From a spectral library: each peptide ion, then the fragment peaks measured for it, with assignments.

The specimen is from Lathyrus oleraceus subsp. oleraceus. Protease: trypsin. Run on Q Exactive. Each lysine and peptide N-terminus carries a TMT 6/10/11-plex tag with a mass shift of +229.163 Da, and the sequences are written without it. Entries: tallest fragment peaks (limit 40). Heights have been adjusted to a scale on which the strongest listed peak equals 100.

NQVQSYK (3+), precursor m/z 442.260
<pre>
119.049 ... 1
136.076 ... 16 = immonium Y
173.150 ... 2
183.113 ... 3
186.153 ... 2
188.071 ... 2
188.160 ... 2
198.088 ... 2
223.107 ... 5
230.170 ... 32 = whole tag
236.639 ... 2
248.181 ... 1
253.243 ... 31
255.259 ... 35
257.265 ... 33
259.263 ... 30
316.218 ... 8 = a1
344.213 ... 55 = b1
351.311 ... 1
359.249 ... 1 = y1-NH3
361.239 ... 51
376.149 ... 2
376.275 ... 42 = y1
382.228 ... 2
444.277 ... 41 = a2
455.245 ... 5 = b2-NH3
471.269 ... 3
472.272 ... 100 = b2
509.293 ... 26
526.317 ... 16
539.339 ... 18 = y2
543.345 ... 12 = a3
571.340 ... 17 = b3
608.362 ... 2 = y3-H2O
626.370 ... 28 = y3
699.398 ... 4 = b4
719.391 ... 3
736.419 ... 4 = y4-H2O
737.402 ... 10 = y4-NH3
754.429 ... 5 = y4
</pre>
Confidence: 0.99

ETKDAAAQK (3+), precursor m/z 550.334
<pre>
188.160 ... 3
219.147 ... 4
230.170 ... 25 = whole tag
251.248 ... 11
255.260 ... 15
257.261 ... 21
259.266 ... 100
313.244 ... 1
315.265 ... 1
317.259 ... 2
331.218 ... 2 = a1
351.312 ... 3
359.213 ... 5 = b1
376.275 ... 8 = y1
395.266 ... 1
460.263 ... 1 = b2
477.287 ... 1
487.309 ... 1 = y2-NH3
504.334 ... 4 = y2
560.317 ... 1
575.372 ... 3 = y3
631.397 ... 1
646.412 ... 3 = y4
646.869 ... 1
659.388 ... 2
677.407 ... 3
717.447 ... 17 = y5
745.439 ... 1
746.435 ... 2
774.419 ... 13
817.520 ... 3 = b3
832.474 ... 3 = y6
835.529 ... 8
860.561 ... 7
932.545 ... 34 = b4
1003.585 ... 3 = b5
1316.720 ... 1
1332.736 ... 4
1334.732 ... 2
1490.859 ... 13
</pre>
Confidence: 0.99

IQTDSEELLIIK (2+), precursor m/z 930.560
<pre>
110.072 ... 5
173.150 ... 4
186.153 ... 4
188.160 ... 7
217.082 ... 3 = internal TD
230.170 ... 100 = whole tag
253.249 ... 55
255.258 ... 67
257.262 ... 70
259.268 ... 92
315.259 ... 28 = a1
343.254 ... 34 = b1
346.124 ... 5 = internal SEE
351.312 ... 5
376.275 ... 41 = y1
414.292 ... 6
443.318 ... 3 = a2
471.313 ... 19 = b2
489.360 ... 32 = y2
527.376 ... 12
572.359 ... 5 = b3
602.444 ... 18 = y3
626.443 ... 13
687.387 ... 32 = b4
715.455 ... 9
715.527 ... 11 = y4
774.418 ... 8 = b5
828.614 ... 4 = y5
875.466 ... 7 = a6
903.462 ... 16 = b6
1004.510 ... 9 = a7
1032.504 ... 49 = b7
1117.591 ... 5 = a8
1145.589 ... 42 = b8
1173.741 ... 5
1258.673 ... 27 = b9
1371.752 ... 5 = b10
1372.767 ... 6 = y10-NH3
1702.980 ... 7
1860.108 ... 26 = prec
</pre>
Confidence: 0.99

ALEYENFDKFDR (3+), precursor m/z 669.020
<pre>
110.072 ... 2
112.087 ... 4 = immonium R-NH3
120.081 ... 11 = immonium F
136.076 ... 12 = immonium Y
158.092 ... 4 = y1-NH3
173.149 ... 4
175.119 ... 34 = y1
186.153 ... 4
188.160 ... 3
230.170 ... 48 = whole tag
243.133 ... 4
253.248 ... 100
255.252 ... 77
257.262 ... 49
259.269 ... 31
265.118 ... 2
273.120 ... 2 = y2-NH3
273.212 ... 11 = a1
293.113 ... 2
301.207 ... 21 = b1
376.276 ... 3
386.296 ... 3 = a2
414.291 ... 15 = b2
437.215 ... 2 = y3
515.339 ... 6 = a3
543.334 ... 32 = b3
588.355 ... 9
620.359 ... 6 = internal FDK
622.332 ... 3
639.355 ... 6
678.403 ... 4 = a4
706.397 ... 13 = b4
731.862 ... 2 = y9^2+
794.472 ... 18 = y4
835.437 ... 10 = b5
949.484 ... 6 = b6
1170.607 ... 7 = y7
1211.585 ... 4 = b8
1694.827 ... 3
1848.924 ... 6
</pre>
Confidence: 0.99